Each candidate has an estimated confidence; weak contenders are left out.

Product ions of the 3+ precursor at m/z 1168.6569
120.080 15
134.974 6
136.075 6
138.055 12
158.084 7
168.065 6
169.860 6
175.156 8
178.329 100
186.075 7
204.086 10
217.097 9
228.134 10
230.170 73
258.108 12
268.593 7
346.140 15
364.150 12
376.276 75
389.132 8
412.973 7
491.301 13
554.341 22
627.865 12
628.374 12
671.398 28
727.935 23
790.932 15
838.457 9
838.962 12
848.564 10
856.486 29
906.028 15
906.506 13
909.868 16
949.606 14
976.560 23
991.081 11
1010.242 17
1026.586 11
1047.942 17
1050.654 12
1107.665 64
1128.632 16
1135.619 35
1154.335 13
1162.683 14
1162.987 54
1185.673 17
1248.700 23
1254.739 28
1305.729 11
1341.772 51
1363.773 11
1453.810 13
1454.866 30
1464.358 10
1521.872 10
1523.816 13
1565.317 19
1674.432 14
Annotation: 120.080 [immonium F]; 217.097 [b2-H2O]; 228.134 [VQ internal]; 230.170 [cleaved tag]; 258.108 [QE internal]; 346.140 [b3-H2O]; 364.150 [b3]; 376.276 [y1]; 491.301 [y2]; 554.341 [y6^2]; 627.865 [y7^2]; 671.398 [y8^2]; 727.935 [y9^2]; 790.932 [b13^2]; 838.457 [b14-H2O^2]; 838.962 [b14-NH3^2]; 848.564 [y3]; 856.486 [y11^2]; 906.028 [y12^2]; 949.606 [y4]; 991.081 [y14^2]; 1026.586 [y15^2]; 1050.654 [y5]; 1107.665 [y6]; 1128.632 [y17^2]; 1135.619 [b8]; 1162.987 [parent-NH3^3]; 1248.700 [b9]; 1254.739 [y7]; 1305.729 [b10]; 1341.772 [y8]; 1454.866 [y9]; 1523.816 [b12]
Putative peptide: FSELTAEK(+229.16)LGFAGLVQEISFGTTK(+229.16)DK(+229.16), 99%
Molecular formula: C152[13C]12H262N33[15N]3O47
Theoretical neutral mass: 3502.9532 Da
Precursor mass error: -1.2 ppm
Bonds covered: 18 of 25
From protein: T-complex protein 1 subunit epsilon (CCT5, P48643)
Location: 345-370
Observed mass: 3502.949 Da

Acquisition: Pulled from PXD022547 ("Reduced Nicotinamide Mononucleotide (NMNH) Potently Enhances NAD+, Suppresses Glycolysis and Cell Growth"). Sample source (organism): Homo sapiens. Conditions of this sample: material: cultured cells. Proteolysis was carried out with trypsin. Precursors were fragmented using HCD; instrument: Orbitrap Fusion Lumos.